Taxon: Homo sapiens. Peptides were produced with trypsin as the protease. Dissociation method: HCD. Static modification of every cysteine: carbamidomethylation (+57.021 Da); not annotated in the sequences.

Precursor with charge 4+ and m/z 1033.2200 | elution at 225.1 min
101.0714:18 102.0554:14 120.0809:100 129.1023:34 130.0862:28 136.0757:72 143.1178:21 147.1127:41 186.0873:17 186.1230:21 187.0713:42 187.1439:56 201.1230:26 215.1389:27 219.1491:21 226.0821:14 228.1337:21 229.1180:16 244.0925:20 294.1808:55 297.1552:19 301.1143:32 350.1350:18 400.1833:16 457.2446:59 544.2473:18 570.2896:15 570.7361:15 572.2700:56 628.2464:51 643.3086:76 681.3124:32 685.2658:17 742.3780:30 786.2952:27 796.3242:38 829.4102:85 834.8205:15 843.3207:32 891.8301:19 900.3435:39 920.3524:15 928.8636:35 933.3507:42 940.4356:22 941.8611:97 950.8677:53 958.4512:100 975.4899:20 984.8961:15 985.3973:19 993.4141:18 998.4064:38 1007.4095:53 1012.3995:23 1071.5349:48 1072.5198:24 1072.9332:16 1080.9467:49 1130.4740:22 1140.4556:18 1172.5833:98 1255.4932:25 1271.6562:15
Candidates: {"DQGSRHDSEQDNSDNNTIFVQGLGENVTIESVADYFK isolated at M+1": 0.50, "DQGSRHDSEQDNSDNNTIFVQGLGEN(deam)VTIESVADYFK": 0.20, "DQGSRHDSEQDNSDNNTIFVQ(deam)GLGENVTIESVADYFK": 0.15}
Precursor neutral mass: 4128.851 Da (M+1 peak)
Labelled peaks for the first candidate:
101.0714 18 Q immonium
102.0554 14 E immonium
120.0809 100 F immonium
129.1023 34 y1-H2O
130.0862 28 y1-NH3
136.0757 72 Y immonium
143.1178 21 ?
147.1127 41 y1
186.0873 17 int. QG
186.1230 21 ?
187.0713 42 int. GE
187.1439 56 int. TI-CO
201.1230 26 int. VT
215.1389 27 int. TI
219.1491 21 ?
226.0821 14 b2-H2O
228.1337 21 int. VQ
229.1180 16 ?
244.0925 20 b2
294.1808 55 y2
297.1552 19 ?
301.1143 32 b3
350.1350 18 int. ADY
400.1833 16 int. GENV
457.2446 59 y3
544.2473 18 b5
570.2896 15 ?
570.7361 15 b10²⁺
572.2700 56 y4
628.2464 51 b11²⁺
643.3086 76 y5
681.3124 32 b6
685.2658 17 b12²⁺
742.3780 30 y6
786.2952 27 b14²⁺
796.3242 38 ?
829.4102 85 y7
834.8205 15 ?
843.3207 32 b15²⁺
891.8301 19 b16-NH3²⁺
900.3435 39 b16²⁺
920.3524 15 ?
928.8636 35 ?
933.3507 42 ?
940.4356 22 y8-H2O
941.8611 97 b17-H2O²⁺
950.8677 53 b17²⁺
958.4512 100 y8
975.4899 20 ?
984.8961 15 ?
985.3973 19 ?
993.4141 18 ?
998.4064 38 b18-H2O²⁺
1007.4095 53 b18²⁺
1012.3995 23 b9
1071.5349 48 y9
1072.5198 24 ?
1072.9332 16 ?
1080.9467 49 b19²⁺
1130.4740 22 b20²⁺
1140.4556 18 b10
1172.5833 98 y10
1255.4932 25 b11
1271.6562 15 y11